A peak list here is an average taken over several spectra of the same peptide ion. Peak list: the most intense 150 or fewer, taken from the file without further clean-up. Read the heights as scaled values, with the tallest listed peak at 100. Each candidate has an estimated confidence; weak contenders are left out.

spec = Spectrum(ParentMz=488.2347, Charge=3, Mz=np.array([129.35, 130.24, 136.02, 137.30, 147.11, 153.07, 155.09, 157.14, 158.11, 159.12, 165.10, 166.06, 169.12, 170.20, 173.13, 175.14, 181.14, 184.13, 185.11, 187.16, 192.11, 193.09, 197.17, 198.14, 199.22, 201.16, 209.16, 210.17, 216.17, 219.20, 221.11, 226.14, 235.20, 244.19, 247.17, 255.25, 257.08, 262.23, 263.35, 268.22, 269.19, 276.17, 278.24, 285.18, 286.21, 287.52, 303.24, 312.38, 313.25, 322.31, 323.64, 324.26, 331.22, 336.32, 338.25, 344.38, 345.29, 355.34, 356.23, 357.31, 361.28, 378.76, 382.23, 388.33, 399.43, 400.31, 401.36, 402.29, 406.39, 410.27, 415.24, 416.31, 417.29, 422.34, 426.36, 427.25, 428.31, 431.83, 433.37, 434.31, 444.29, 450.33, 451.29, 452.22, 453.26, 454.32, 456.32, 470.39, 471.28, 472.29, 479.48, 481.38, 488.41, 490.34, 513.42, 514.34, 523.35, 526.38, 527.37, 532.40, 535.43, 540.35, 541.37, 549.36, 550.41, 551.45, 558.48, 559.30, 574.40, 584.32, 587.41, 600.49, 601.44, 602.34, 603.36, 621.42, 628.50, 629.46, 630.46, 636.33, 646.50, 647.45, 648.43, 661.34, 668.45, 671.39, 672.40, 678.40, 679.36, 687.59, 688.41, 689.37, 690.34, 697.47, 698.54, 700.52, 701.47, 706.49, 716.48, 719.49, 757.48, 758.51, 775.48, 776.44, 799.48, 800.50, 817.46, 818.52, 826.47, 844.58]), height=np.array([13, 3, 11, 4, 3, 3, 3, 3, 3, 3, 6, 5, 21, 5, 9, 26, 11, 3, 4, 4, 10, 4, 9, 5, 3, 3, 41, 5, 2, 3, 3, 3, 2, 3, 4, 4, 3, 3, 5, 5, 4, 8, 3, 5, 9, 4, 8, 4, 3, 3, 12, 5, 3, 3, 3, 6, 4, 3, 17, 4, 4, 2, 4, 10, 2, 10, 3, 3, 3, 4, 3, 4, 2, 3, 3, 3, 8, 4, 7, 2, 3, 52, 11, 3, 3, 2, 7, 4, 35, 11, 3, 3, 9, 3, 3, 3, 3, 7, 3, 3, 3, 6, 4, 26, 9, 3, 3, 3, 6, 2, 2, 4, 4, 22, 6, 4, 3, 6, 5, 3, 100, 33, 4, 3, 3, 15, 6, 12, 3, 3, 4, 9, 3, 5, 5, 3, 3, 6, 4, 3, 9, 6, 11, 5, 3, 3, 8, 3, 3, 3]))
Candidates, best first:
1. AHFDMSQPVFQR (prob. 99%)
Order not fixed by the main ion series: A1-H2
Fragment assignments:
175.14,y1
181.14,a2
209.16,b2
286.21,y2-NH3
303.24,y2
356.23,b3
357.31,b3 M+1
400.31,b7-H2O^2
450.33,y3
451.29,y3 M+1
471.28,b4
472.29,b4 M+1
549.36,y4
550.41,y4 M+1
602.34,b5
603.36,b5 M+1
646.50,y5
647.45,y5 M+1
689.37,b6
690.34,b6 M+1
757.48,y6-NH3
817.46,b7
818.52,b7 M+1

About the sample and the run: The sample was obtained from Zea mays. Fragmentation method: HCD. MS2 resolution: low (0.5 m/z tolerance).